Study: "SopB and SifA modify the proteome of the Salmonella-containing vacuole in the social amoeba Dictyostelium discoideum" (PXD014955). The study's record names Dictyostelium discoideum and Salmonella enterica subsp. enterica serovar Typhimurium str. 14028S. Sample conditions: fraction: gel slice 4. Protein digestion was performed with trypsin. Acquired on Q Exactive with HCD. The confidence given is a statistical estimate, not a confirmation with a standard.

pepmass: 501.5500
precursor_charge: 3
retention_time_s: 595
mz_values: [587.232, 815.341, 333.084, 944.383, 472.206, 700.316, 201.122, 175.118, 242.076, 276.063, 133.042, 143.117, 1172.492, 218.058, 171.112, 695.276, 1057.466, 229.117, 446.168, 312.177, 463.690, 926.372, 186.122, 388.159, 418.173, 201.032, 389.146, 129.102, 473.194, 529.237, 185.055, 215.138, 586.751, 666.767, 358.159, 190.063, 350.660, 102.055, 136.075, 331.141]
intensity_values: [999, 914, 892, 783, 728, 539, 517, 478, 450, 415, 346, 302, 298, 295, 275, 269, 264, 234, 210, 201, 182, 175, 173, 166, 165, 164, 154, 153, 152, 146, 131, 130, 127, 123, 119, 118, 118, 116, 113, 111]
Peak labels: 102.055: imm(E), 133.042: imm(C(cam)), 143.117: a(2), 171.112: b(2), 175.118: y(1), 190.063: internal GC[Carbamidomethyl]-CO, 201.122: internal DL-CO, 218.058: internal GC[Carbamidomethyl], 229.117: internal DL, 276.063: internal C[Carbamidomethyl]D, 312.177: y(2), 331.141: b(3), 333.084: internal GC[Carbamidomethyl]D, 350.660: y(5)++, 358.159: internal DLE, 389.146: internal C[Carbamidomethyl]DL, 418.173: a(4), 446.168: b(4), 463.690: y(7)-H2O++, 472.206: y(3), 529.237: y(8)++, 586.751: y(9)++, 587.232: y(4), 666.767: y(10)++, 695.276: y(11)++, 700.316: y(5), 815.341: y(6), 926.372: y(7)-H2O, 944.383: y(7), 1057.466: y(8), 1172.492: y(9)
Suggested sequence: IGC[Carbamidomethyl]DLEDIDC[Carbamidomethyl]HR, probability 99%
PTMs: carbamidomethylation on C3 and carbamidomethylation on C10; Elemental formula: C59H95N19O23S2; Calculated monoisotopic mass: 1501.6290 Da; Bonds covered: 11 of 11; Protein: Crystal protein (cryS, P21837); Location: 265-276; Taxon: Dictyostelium discoideum; Residues the ladder does not order: none